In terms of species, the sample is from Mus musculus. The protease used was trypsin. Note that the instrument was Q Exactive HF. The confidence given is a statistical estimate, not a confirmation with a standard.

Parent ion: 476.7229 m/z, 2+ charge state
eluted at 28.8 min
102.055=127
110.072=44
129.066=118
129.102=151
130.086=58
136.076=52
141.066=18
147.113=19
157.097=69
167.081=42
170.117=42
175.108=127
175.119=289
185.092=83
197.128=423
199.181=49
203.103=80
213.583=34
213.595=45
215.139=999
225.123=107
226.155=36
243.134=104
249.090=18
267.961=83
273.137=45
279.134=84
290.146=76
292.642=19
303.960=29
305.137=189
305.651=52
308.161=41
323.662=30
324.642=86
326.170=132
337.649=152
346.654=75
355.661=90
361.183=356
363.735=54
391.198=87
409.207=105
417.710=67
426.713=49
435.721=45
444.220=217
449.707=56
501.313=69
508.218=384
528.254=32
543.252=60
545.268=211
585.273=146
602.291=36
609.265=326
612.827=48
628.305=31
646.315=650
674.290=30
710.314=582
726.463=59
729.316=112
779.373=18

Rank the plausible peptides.
EITTM[Oxidation]ADR [secure]

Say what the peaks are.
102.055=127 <a1+>
110.072=44 <?>
129.066=118 <?>
129.102=151 <?>
130.086=58 <?>
136.076=52 <?>
141.066=18 <?>
147.113=19 <?>
157.097=69 <?>
167.081=42 <?>
170.117=42 <?>
175.108=127 <internal-TT-CO>
175.119=289 <y1+>
185.092=83 <internal-TT-H2O>
197.128=423 <?>
199.181=49 <?>
203.103=80 <internal-TT>
213.583=34 <?>
213.595=45 <?>
215.139=999 <a2+>
225.123=107 <b2-H2O+>
226.155=36 <?>
243.134=104 <b2+>
249.090=18 <internal-TM[Oxidation]>
267.961=83 <?>
273.137=45 <y5-CH4SO++>
279.134=84 <?>
290.146=76 <y2+>
292.642=19 <?>
303.960=29 <?>
305.137=189 <y5++>
305.651=52 <?>
308.161=41 <?>
323.662=30 <y6-CH4SO++>
324.642=86 <?>
326.170=132 <b3-H2O+>
337.649=152 <?>
346.654=75 <y6-H2O++>
355.661=90 <y6++>
361.183=356 <y3+>
363.735=54 <?>
391.198=87 <?>
409.207=105 <?>
417.710=67 <?>
426.713=49 <?>
435.721=45 <?>
444.220=217 <y4-CH4SO+>
449.707=56 <?>
501.313=69 <?>
508.218=384 <y4+>
528.254=32 <?>
543.252=60 <?>
545.268=211 <y5-CH4SO+>
585.273=146 <?>
602.291=36 <?>
609.265=326 <y5+>
612.827=48 <?>
628.305=31 <?>
646.315=650 <y6-CH4SO+>
674.290=30 <?>
710.314=582 <y6+>
726.463=59 <?>
729.316=112 <?>
779.373=18 <?>

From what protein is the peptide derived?
Transcription initiation factor IIB (Gtf2b, P62915), residues 120 to 127.

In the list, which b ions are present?
b2.

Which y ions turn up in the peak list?
y1, y2, y3, y4, y5 and y6.